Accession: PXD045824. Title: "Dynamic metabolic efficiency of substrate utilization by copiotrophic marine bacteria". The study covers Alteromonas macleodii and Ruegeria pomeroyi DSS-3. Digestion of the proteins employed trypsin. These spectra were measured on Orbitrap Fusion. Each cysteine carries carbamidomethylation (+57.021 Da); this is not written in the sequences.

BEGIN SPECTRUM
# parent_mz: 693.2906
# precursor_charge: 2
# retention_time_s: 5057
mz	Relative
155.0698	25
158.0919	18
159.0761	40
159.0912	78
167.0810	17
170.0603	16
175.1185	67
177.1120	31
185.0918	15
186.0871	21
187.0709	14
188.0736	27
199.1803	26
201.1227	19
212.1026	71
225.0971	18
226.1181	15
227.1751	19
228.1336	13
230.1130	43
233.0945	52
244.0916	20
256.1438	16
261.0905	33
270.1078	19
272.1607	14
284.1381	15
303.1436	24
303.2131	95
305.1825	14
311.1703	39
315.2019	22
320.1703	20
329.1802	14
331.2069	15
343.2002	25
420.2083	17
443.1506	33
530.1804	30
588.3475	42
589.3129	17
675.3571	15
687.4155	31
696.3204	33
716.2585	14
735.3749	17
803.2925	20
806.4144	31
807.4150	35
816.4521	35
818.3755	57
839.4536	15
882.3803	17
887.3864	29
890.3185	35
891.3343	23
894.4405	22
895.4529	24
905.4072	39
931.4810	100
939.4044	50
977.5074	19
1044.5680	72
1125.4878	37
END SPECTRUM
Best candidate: MEWGGEFEDSAK 0.90
Modified residues: none
Molecular formula: C60H84N14O22S
Calculated monoisotopic mass: 1384.5605 Da
Bond coverage: 6 of 11
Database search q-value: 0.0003
Protein match: Transporter, AcrB/AcrD/AcrF family (SPO0921, Q5LUY1)
Order not shown by the fragments: M1-E2, G5-E6, F7-E8, S10-K12
Ion assignments: [(305.1825, "y3 +SAK"), (420.2083, "y4 +D"), (696.3204, "y6 +FE"), (882.3803, "y8 +GE"), (939.4044, "y9 +G"), (1125.4878, "y10 +W"), (261.0905, "b2 +ME"), (201.1227, "y2-17"), (233.0945, "a2"), (159.0912, "imm(W)")]
Likely interfering peptide: ASALLDEVGLDKR, charge 2, m/z 693.88; its peaks: b2 159.0761, y1 175.1185, b3 230.1130, y2 303.2131, b4 343.2002, y5 588.3475, y6 687.4155, y7 816.4521, y8 931.4810, y9 1044.5680